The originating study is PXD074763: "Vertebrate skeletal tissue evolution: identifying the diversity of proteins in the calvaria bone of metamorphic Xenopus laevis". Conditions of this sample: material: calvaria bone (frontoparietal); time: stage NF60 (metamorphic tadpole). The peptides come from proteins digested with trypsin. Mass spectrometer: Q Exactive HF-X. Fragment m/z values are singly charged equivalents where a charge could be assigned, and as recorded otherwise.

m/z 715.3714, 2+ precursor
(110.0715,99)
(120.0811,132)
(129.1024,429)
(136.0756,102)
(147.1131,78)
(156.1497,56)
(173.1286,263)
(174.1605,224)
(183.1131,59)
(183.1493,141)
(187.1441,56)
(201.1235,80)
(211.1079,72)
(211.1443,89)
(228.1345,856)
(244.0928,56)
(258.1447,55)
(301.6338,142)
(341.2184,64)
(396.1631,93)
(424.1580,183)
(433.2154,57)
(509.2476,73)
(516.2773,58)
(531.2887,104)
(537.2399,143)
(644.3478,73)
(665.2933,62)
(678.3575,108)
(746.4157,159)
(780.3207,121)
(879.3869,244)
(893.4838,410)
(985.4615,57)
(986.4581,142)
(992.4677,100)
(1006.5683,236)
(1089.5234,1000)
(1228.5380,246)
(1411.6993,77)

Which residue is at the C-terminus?
Lysine, K.

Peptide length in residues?
The peptide has 12 residues.

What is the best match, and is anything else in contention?
INLPIVDQETC(+57.02)K (almost certain, 99%)

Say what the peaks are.
y9 = 1089.5234, b2 = 228.1345, y1-18 = 129.1024, y7 = 879.3869, y4 = 537.2399, internal-LP-28 = 183.1493, y6 = 780.3207, y8 = 992.4677, internal-LP = 211.1443, y1 = 147.1131, b2-17 = 211.1079, b3 = 341.2184, y5 = 665.2933, internal-DQ = 244.0928

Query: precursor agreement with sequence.
The error is 0.0 ppm, given a calculated m/z of 715.3714.

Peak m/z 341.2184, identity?
m/z 341.2184 corresponds to b3, i.e. the first 3 residues (INL), charge 1+.

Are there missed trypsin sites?
Missed sites: 0.

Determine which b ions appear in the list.
b2 and b3.